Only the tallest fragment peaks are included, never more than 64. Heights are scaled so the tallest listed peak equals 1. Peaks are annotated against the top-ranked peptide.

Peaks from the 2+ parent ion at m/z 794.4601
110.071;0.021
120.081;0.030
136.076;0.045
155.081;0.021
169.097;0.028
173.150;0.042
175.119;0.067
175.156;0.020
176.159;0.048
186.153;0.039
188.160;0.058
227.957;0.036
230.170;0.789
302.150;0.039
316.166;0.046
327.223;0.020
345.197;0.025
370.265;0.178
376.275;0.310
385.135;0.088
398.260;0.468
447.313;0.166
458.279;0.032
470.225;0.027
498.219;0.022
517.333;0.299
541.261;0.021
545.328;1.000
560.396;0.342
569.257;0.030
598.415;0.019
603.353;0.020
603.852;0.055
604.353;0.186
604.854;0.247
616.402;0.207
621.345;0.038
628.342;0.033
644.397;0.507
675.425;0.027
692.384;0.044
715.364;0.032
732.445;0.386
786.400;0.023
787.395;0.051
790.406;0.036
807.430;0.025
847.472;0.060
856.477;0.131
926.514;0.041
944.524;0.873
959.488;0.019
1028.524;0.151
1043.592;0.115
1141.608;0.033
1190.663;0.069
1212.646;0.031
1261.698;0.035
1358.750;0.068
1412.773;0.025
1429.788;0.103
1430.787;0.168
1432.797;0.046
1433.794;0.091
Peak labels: 376.275 = y1 +K(+229.16) | 447.313 = y2 +A | 560.396 = y3 +L | 675.425 = y4 +D | 732.445 = y5 +G | 847.472 = y6 +D | 944.524 = y7 +P | 1043.592 = y8 +V | 1190.663 = y9 +F | 1261.698 = y10 +A | 327.223 = b1 +(+229.16)-P | 398.260 = b2 +A | 545.328 = b3 +F | 644.397 = b4 +V | 856.477 = b6 +PD | 1028.524 = b8 +GD | 1141.608 = b9 +L | 1212.646 = b10 +A | 926.514 = y7-H2O | 370.265 = a2 | 517.333 = a3 | 616.402 = a4 | 385.135 = internal PDGD | 498.219 = internal PDGDL | 569.257 = internal PDGDLA | 120.081 = F immonium | 230.170 = cleaved tag
Top candidate: (+229.16)-PAFVPDGDLAK(+229.16)
Estimated confidence: very high
Monoisotopic mass: 1586.9074 Da
Error: -1.1 ppm
Cleavages seen: 10 of 10
Source protein: Tubulin alpha-4 chain (alphaTub67C, P06606)
Position in protein: 371-381
Protein's organism: Drosophila melanogaster
Order not shown by the fragments: none

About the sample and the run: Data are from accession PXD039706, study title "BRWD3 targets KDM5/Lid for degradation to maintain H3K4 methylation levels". The material is from Drosophila melanogaster. Proteins were subjected to digestion with trypsin. Peptides were fragmented with HCD and the spectra were recorded on Orbitrap Fusion.